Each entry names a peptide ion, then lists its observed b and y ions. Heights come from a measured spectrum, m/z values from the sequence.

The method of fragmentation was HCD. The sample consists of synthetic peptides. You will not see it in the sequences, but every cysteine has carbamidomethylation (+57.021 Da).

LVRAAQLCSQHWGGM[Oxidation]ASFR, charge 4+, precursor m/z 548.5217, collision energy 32
175.119 -> I=12 y1
213.160 -> I=13 b2
220.653 -> I=1 b4 2+
256.171 -> I=5 b5 2+
314.150 -> I=2 y5 2+
320.200 -> I=23 b6 2+
322.187 -> I=10 y2
369.261 -> I=5 b3
376.742 -> I=8 b7 2+
409.219 -> I=23 y3
440.298 -> I=4 b4
456.758 -> I=3 b8 2+
464.211 -> I=3 y8 2+
480.257 -> I=33 y4
480.536 -> I=7 y12 3+
503.258 -> I=1 b13 3+
511.335 -> I=32 b5
518.231 -> I=3 y13 3+
522.265 -> I=3 b14 3+
532.740 -> I=28 y9 2+
596.769 -> I=3 y10 2+
608.275 -> I=15 y16 3+
627.292 -> I=2 y5
632.833 -> I=2 b11 2+
639.394 -> I=100 b6
640.285 -> I=47 y11 2+
660.309 -> I=13 y17 3+
672.989 -> I=2 b18 3+
684.313 -> I=5 y6
693.332 -> I=16 y18 3+
720.301 -> I=61 y12 2+
741.335 -> I=31 y7
752.478 -> I=29 b7
754.383 -> I=4 b13 2+
776.843 -> I=25 y13 2+
782.894 -> I=17 b14 2+
856.411 -> I=3 b15 2+
912.508 -> I=2 b8
927.414 -> I=21 y8
1064.473 -> I=7 y9

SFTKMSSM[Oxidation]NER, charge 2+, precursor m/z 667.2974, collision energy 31
175.119 -> I=13 y1
235.108 -> I=35 b2
336.155 -> I=18 b3
499.723 -> I=44 y8 2+
550.247 -> I=65 y9 2+
595.291 -> I=18 b5
652.272 -> I=23 y5
682.323 -> I=7 b6
739.304 -> I=66 y6
870.344 -> I=100 y7
998.439 -> I=26 y8
1099.487 -> I=24 y9

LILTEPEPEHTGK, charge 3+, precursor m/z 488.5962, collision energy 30
147.113 -> I=15 y1
204.134 -> I=7 y2
227.175 -> I=59 b2
305.182 -> I=8 y3
334.672 -> I=20 y6 2+
442.241 -> I=17 y4
447.719 -> I=87 y8 2+
512.241 -> I=5 y9 2+
562.765 -> I=12 y10 2+
570.350 -> I=4 b5
571.283 -> I=5 y5
619.307 -> I=15 y11 2+
668.336 -> I=86 y6
675.849 -> I=4 y12 2+
797.379 -> I=5 y7
894.432 -> I=100 y8
1023.474 -> I=9 y9
1124.522 -> I=6 y10

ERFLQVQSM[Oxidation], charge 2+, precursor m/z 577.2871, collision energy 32
166.053 -> I=88 y1
253.085 -> I=100 y2
286.151 -> I=8 b2
337.685 -> I=5 b5 2+
381.144 -> I=8 y3
387.219 -> I=3 b6 2+
433.219 -> I=7 b3
480.212 -> I=4 y4
494.764 -> I=2 b8 2+
546.303 -> I=23 b4
608.271 -> I=1 y5
674.362 -> I=84 b5
773.430 -> I=59 b6
901.489 -> I=82 b7
988.521 -> I=18 b8

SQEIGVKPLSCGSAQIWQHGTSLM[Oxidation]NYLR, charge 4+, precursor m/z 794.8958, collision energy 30
175.119 -> I=17 y1
216.098 -> I=100 b2
288.203 -> I=3 y2
345.140 -> I=63 b3
451.266 -> I=3 y3
458.225 -> I=6 b4
515.246 -> I=3 b5
565.309 -> I=5 y4
604.298 -> I=14 y10 2+
614.314 -> I=3 b6
668.327 -> I=2 y11 2+
712.345 -> I=6 y5
761.367 -> I=11 y12 2+
812.391 -> I=9 y21 3+
817.909 -> I=7 y13 2+
822.413 -> I=3 b23 3+
825.429 -> I=5 y6
828.425 -> I=4 b16 2+
855.090 -> I=11 y22 3+
881.938 -> I=4 y14 2+
888.112 -> I=2 y23 3+
907.120 -> I=8 y24 3+
909.439 -> I=2 b25 3+
912.461 -> I=8 y7
917.457 -> I=8 y15 2+
944.814 -> I=9 y25 3+
987.828 -> I=7 y26 3+
989.484 -> I=11 y17 2+
1013.508 -> I=5 y8
1069.499 -> I=8 y18 2+
1070.530 -> I=26 y9
1113.015 -> I=11 y19 2+
1199.609 -> I=2 b11
1207.589 -> I=15 y10
1218.083 -> I=31 y21 2+
1282.131 -> I=3 y22 2+
1335.647 -> I=6 y11
1360.176 -> I=3 y24 2+
1521.727 -> I=7 y12

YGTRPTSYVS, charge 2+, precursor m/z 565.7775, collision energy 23
106.050 -> I=3 y1
205.118 -> I=18 y2
221.092 -> I=1 b2
322.140 -> I=1 b3
368.182 -> I=1 y3
382.190 -> I=1 b7 2+
455.214 -> I=4 y4
463.722 -> I=54 b8 2+
478.241 -> I=3 b4
513.256 -> I=73 b9 2+
653.314 -> I=2 y6
676.341 -> I=2 b6
763.373 -> I=9 b7
809.415 -> I=1 y7
910.463 -> I=2 y8
926.437 -> I=100 b8
967.484 -> I=2 y9
1025.505 -> I=14 b9

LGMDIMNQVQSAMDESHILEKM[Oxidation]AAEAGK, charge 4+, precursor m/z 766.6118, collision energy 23
147.113 -> I=8 y1
171.113 -> I=17 b2
275.171 -> I=7 y3
302.153 -> I=4 b3
417.180 -> I=32 b4
530.264 -> I=30 b5
592.615 -> I=7 y16 3+
645.305 -> I=15 y18 3+
661.305 -> I=12 b6
687.991 -> I=11 y19 3+
700.864 -> I=10 y13 2+
721.014 -> I=15 y20 3+
765.385 -> I=13 y14 2+
775.348 -> I=7 b7
801.714 -> I=18 y22 3+
822.898 -> I=33 y15 2+
840.053 -> I=11 b22 3+
845.394 -> I=57 y23 3+
883.089 -> I=11 y24 3+
888.419 -> I=61 y16 2+
903.406 -> I=38 b8
921.431 -> I=22 y25 3+
923.937 -> I=29 y17 2+
950.461 -> I=7 y9
965.111 -> I=7 y26 3+
967.453 -> I=100 y18 2+
984.119 -> I=26 y27 3+
1002.475 -> I=17 b9
1031.483 -> I=70 y19 2+
1081.017 -> I=22 y20 2+
1202.068 -> I=7 y22 2+

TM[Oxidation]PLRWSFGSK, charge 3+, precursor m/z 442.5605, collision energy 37
147.113 -> I=95 y1
234.145 -> I=62 y2
249.090 -> I=36 b2
263.137 -> I=1 y5 2+
291.166 -> I=51 y3
434.227 -> I=6 y7 2+
438.235 -> I=25 y4
490.769 -> I=13 y8 2+
518.258 -> I=1 b8 2+
525.267 -> I=13 y5
539.296 -> I=100 y9 2+
612.813 -> I=1 y10 2+
711.346 -> I=13 y6
867.447 -> I=14 y7
980.531 -> I=18 y8
1077.584 -> I=2 y9

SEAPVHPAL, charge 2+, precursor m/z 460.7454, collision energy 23
132.102 -> I=2 y1
203.139 -> I=1 y2
217.082 -> I=100 b2
288.119 -> I=32 b3
300.192 -> I=8 y3
317.190 -> I=14 y6 2+
352.708 -> I=22 y7 2+
385.172 -> I=1 b4
395.198 -> I=2 b8 2+
417.229 -> I=1 y8 2+
437.251 -> I=6 y4
484.240 -> I=1 b5
536.319 -> I=3 y5
621.299 -> I=3 b6
633.372 -> I=77 y6
704.409 -> I=97 y7
789.389 -> I=1 b8
833.452 -> I=1 y8

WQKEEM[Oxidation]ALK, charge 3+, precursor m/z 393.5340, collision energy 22
147.113 -> I=42 y1
222.124 -> I=3 b3 2+
239.638 -> I=4 y4 2+
260.197 -> I=16 y2
286.645 -> I=2 b4 2+
304.160 -> I=3 y5 2+
315.145 -> I=10 b2
331.234 -> I=29 y3
351.166 -> I=5 b5 2+
368.681 -> I=2 y6 2+
432.728 -> I=91 y7 2+
460.203 -> I=10 b7 2+
478.269 -> I=24 y4
496.758 -> I=100 y8 2+
516.745 -> I=11 b8 2+
572.283 -> I=3 b4
607.312 -> I=13 y5
701.325 -> I=2 b5
736.355 -> I=71 y6
919.398 -> I=4 b7

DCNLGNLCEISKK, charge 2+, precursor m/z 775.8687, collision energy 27
147.113 -> I=10 y1
275.208 -> I=5 y2
276.065 -> I=44 b2
362.240 -> I=22 y3
390.108 -> I=51 b3
475.324 -> I=10 y4
503.192 -> I=17 b4
560.213 -> I=4 b5
581.318 -> I=4 y10 2+
604.366 -> I=6 y5
638.340 -> I=23 y11 2+
718.355 -> I=33 y12 2+
764.397 -> I=19 y6
787.340 -> I=7 b7
877.481 -> I=14 y7
991.524 -> I=20 y8
1048.546 -> I=100 y9
1161.630 -> I=22 y10
1189.498 -> I=5 b10
1275.673 -> I=23 y11

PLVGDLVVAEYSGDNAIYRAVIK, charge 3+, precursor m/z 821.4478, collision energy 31
147.113 -> I=15 y1
211.144 -> I=100 b2
260.197 -> I=19 y2
310.213 -> I=21 b3
359.265 -> I=3 y3
367.234 -> I=6 b4
430.302 -> I=3 y4
431.779 -> I=2 y7 2+
467.298 -> I=1 y8 2+
482.261 -> I=22 b5
524.319 -> I=9 y9 2+
586.404 -> I=6 y5
595.345 -> I=17 b6
610.343 -> I=3 y11 2+
653.859 -> I=4 y12 2+
694.413 -> I=21 b7
735.391 -> I=13 y13 2+
749.467 -> I=15 y6
793.482 -> I=12 b8
799.912 -> I=9 y14 2+
835.431 -> I=29 y15 2+
862.551 -> I=11 y7
864.519 -> I=6 b9
884.965 -> I=39 y16 2+
933.588 -> I=6 y8
934.499 -> I=26 y17 2+
991.041 -> I=15 y18 2+
993.562 -> I=10 b10
1047.631 -> I=17 y9
1052.539 -> I=3 b20 2+
1077.066 -> I=49 y20 2+
1102.073 -> I=1 b21 2+
1126.600 -> I=57 y21 2+
1156.625 -> I=2 b11
1162.658 -> I=6 y10
1183.142 -> I=14 y22 2+
1219.679 -> I=15 y11
1306.711 -> I=23 y12
1415.705 -> I=2 b14
1469.775 -> I=19 y13
1598.817 -> I=11 y14
1600.785 -> I=4 b16
1669.854 -> I=17 y15
1768.923 -> I=10 y16
1867.991 -> I=1 y17